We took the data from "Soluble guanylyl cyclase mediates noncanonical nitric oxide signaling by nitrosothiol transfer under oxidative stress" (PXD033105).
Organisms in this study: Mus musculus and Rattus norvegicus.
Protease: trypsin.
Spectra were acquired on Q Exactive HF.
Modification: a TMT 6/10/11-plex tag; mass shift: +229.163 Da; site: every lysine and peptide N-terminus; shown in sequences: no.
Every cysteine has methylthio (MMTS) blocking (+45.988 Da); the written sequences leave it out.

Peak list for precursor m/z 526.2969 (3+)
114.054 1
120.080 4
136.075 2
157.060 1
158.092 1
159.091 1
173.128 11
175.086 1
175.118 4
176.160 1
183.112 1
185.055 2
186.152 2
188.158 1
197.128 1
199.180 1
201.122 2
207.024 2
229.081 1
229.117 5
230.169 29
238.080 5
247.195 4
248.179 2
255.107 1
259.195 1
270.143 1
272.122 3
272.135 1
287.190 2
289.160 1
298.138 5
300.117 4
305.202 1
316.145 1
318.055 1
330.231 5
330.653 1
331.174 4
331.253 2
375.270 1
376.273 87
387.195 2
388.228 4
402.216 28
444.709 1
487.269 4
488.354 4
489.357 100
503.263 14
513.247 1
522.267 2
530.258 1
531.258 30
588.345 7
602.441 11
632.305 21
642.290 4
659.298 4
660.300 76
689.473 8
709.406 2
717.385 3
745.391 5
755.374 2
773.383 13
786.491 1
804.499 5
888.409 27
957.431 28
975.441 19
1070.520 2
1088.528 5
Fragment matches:
376.273	y1 +K
489.357	y2 +I
602.441	y3 +L
689.473	y4 +S
804.499	y5 +D
287.190	b1 +G
402.216	b2 +D
531.258	b3 +E
660.300	b4 +E
773.383	b5 +L
888.409	b6 +D
975.441	b7 +S
1088.528	b8 +L
786.491	y5-H2O
513.247	b3-H2O
642.290	b4-H2O
755.374	b5-H2O
957.431	b7-H2O
1070.520	b8-H2O
259.195	a1
503.263	a3
632.305	a4
745.391	a5
173.128	SL-CO internal
183.112	SL-H2O internal
201.122	SL internal
229.117	LD internal
230.169	cleaved tag
Proposed peptide: GDEELDSLIK
Confidence: confident
Mods: only the fixed ones
Molecular formula: C63[13C]8H119N13[15N]2O24
Monoisotopic mass: 1575.8761 Da
Backbone bonds with an ion: 9 of 9
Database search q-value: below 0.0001
Observed mass: 1575.869 Da
Stretches of unproven order: none